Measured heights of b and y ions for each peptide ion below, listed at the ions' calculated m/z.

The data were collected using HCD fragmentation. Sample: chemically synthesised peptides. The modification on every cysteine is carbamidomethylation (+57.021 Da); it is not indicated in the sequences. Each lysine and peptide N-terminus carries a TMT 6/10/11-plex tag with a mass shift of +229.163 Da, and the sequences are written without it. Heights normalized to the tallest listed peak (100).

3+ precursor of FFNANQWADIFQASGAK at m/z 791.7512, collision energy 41
{376.276, 97} y1
{377.239, 29} b1
{447.313, 27} y2
{504.334, 67} y3
{524.307, 31} b2
{591.366, 99} y4
{638.350, 60} b3
{662.403, 75} y5
{709.387, 49} b4
{790.462, 21} y6
{823.430, 64} b5
{937.530, 24} y7
{951.489, 100} b6
{1137.568, 15} b7
{1323.632, 32} b9

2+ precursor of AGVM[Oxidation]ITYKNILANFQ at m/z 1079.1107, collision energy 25
{147.076, 3} y1
{294.145, 6} y2
{301.207, 11} b1
{358.229, 4} b2
{408.188, 5} y3
{457.297, 14} b3
{479.225, 6} y4
{592.309, 9} y5
{604.333, 7} b4
{669.896, 7} b8^2+
{705.393, 2} y6
{717.417, 11} b5
{726.918, 8} b9^2+
{783.460, 29} b10^2+
{818.464, 7} b6
{819.436, 4} y7
{840.002, 69} b11^2+
{875.521, 62} b12^2+
{932.542, 72} b13^2+
{981.528, 5} b7
{1006.076, 100} b14^2+
{1338.786, 4} b8
{1339.757, 5} y9
{1440.805, 7} y10
{1452.828, 2} b9
{1553.889, 2} y11
{1565.913, 3} b10
{1678.997, 3} b11
{1700.924, 2} y12
{1750.034, 2} b12

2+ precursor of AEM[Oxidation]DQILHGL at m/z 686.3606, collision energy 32
{301.207, 4} b1
{326.182, 100} y3
{430.250, 6} b2
{439.266, 17} y4
{552.350, 2} y5
{577.285, 4} b3
{592.303, 36} b8^2+
{620.813, 24} b9^2+
{680.409, 4} y6
{692.312, 15} b4
{820.371, 34} b5
{933.455, 41} b6
{1046.539, 58} b7
{1071.514, 1} y9

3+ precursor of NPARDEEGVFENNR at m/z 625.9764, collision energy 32
{175.119, 50} y1
{289.162, 24} y2
{334.706, 29} b4^2+
{340.162, 10} y5^2+
{344.213, 68} b1
{392.219, 74} b5^2+
{403.205, 50} y3
{441.266, 2} b2
{456.740, 53} b6^2+
{512.303, 21} b3
{521.262, 63} b7^2+
{532.247, 26} y4
{549.773, 32} b8^2+
{599.307, 92} b9^2+
{672.841, 61} b10^2+
{679.316, 73} y5
{682.813, 3} y11^2+
{718.332, 2} y12^2+
{737.362, 100} b11^2+
{766.858, 76} y13^2+
{778.384, 15} y6
{783.431, 2} b5
{794.384, 50} b12^2+
{835.406, 71} y7
{851.405, 50} b13^2+
{964.448, 35} y8
{1093.491, 27} y9
{1098.538, 2} b8
{1197.606, 5} b9
{1208.518, 13} y10

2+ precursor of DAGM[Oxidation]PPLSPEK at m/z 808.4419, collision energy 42
{345.197, 62} b1
{376.276, 57} y1
{416.234, 32} b2
{450.274, 1} y6^2+
{473.256, 100} b3
{498.800, 10} y7^2+
{505.318, 8} y2
{602.371, 85} y3
{620.291, 17} b4
{689.403, 39} y4
{717.344, 1} b5
{802.487, 7} y5
{899.540, 16} y6
{996.593, 21} y7

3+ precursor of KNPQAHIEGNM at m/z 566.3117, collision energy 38
{150.058, 6} y1
{264.101, 3} y2
{294.218, 2} b1^2+
{321.123, 1} y3
{351.239, 9} b2^2+
{399.766, 1} b3^2+
{463.795, 43} b4^2+
{499.313, 100} b5^2+
{567.843, 86} b6^2+
{587.428, 2} b1
{624.385, 6} b7^2+
{688.906, 4} b8^2+
{701.471, 3} b2
{717.417, 2} b9^2+
{774.438, 1} b10^2+
{926.582, 2} b4
{997.620, 6} b5

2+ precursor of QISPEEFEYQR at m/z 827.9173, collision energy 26
{175.119, 38} y1
{303.178, 4} y2
{358.229, 100} b1
{466.241, 40} y3
{471.313, 69} b2
{558.345, 66} b3
{595.283, 7} y4
{742.352, 31} y5
{784.440, 26} b5
{871.394, 25} y6
{913.483, 44} b6
{1060.551, 13} b7
{1097.490, 64} y8
{1184.522, 86} y9
{1189.594, 62} b8
{1297.606, 68} y10
{1352.657, 12} b9
{1480.716, 19} b10

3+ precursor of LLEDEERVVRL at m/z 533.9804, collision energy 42
{132.102, 6} y1
{288.203, 12} y2
{321.724, 16} y5^2+
{343.254, 73} b1
{386.245, 49} y6^2+
{387.271, 21} y3
{450.767, 50} y7^2+
{456.338, 64} b2
{486.340, 30} y4
{508.280, 15} y8^2+
{557.801, 43} b7^2+
{572.801, 25} y9^2+
{585.381, 43} b3
{607.335, 12} b8^2+
{629.344, 20} y10^2+
{656.869, 20} b9^2+
{700.408, 100} b4
{829.450, 25} b5
{958.493, 6} b6

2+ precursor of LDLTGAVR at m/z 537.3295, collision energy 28
{175.119, 100} y1
{274.187, 3} y2
{343.254, 27} b1
{345.224, 3} y3
{402.246, 5} y4
{458.281, 85} b2
{503.294, 9} y5
{571.365, 8} b3
{616.378, 75} y6
{672.413, 7} b4
{729.434, 14} b5
{731.405, 21} y7
{800.472, 51} b6
{899.540, 33} b7

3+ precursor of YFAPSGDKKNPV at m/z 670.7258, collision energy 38
{215.139, 22} y2
{329.182, 2} y3
{393.234, 65} b1
{522.352, 100} y5^2+
{540.302, 56} b2
{579.866, 7} y6^2+
{608.377, 9} y7^2+
{611.339, 70} b3
{651.893, 6} y8^2+
{662.869, 11} b8^2+
{686.440, 9} y4
{700.419, 74} y9^2+
{735.938, 37} y10^2+
{809.472, 41} y11^2+
{898.519, 11} b10^2+
{967.472, 31} b7
{1302.778, 4} y8
{1399.831, 7} y9

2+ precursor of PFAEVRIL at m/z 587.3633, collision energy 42
{132.102, 8} y1
{245.186, 13} y2
{327.223, 2} b1
{401.287, 9} y3
{465.274, 40} b6^2+
{474.291, 72} b2
{500.355, 78} y4
{545.328, 49} b3
{629.398, 6} y5
{674.371, 100} b4
{700.435, 11} y6
{773.440, 20} b5
{847.504, 12} y7

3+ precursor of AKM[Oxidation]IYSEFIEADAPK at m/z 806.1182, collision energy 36
{237.168, 7} y2^2+
{301.207, 3} b1
{329.736, 2} b2^2+
{376.276, 29} y1
{403.254, 5} b3^2+
{459.796, 8} b4^2+
{473.328, 100} y2
{541.328, 11} b5^2+
{544.366, 69} y3
{584.844, 9} b6^2+
{649.365, 53} b7^2+
{659.393, 28} y4
{722.899, 47} b8^2+
{730.430, 33} y5
{779.441, 16} b9^2+
{843.962, 13} b10^2+
{859.472, 40} y6
{879.481, 3} b11^2+
{936.995, 10} b12^2+
{972.556, 16} y7
{1081.648, 2} b5
{1119.625, 6} y8
{1248.667, 3} y9
{1297.723, 4} b7
{1335.699, 3} y10
{1444.791, 3} b8
{1498.763, 1} y11

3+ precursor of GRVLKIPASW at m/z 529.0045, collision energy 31
{205.097, 59} y1
{222.150, 15} b2^2+
{292.129, 76} y2
{328.226, 4} b4^2+
{363.166, 4} y3
{443.293, 4} b2
{460.219, 74} y4
{506.855, 31} b5^2+
{563.397, 69} b6^2+
{573.303, 11} y5
{611.924, 15} b7^2+
{647.442, 100} b8^2+
{690.958, 80} b9^2+
{1043.645, 6} y7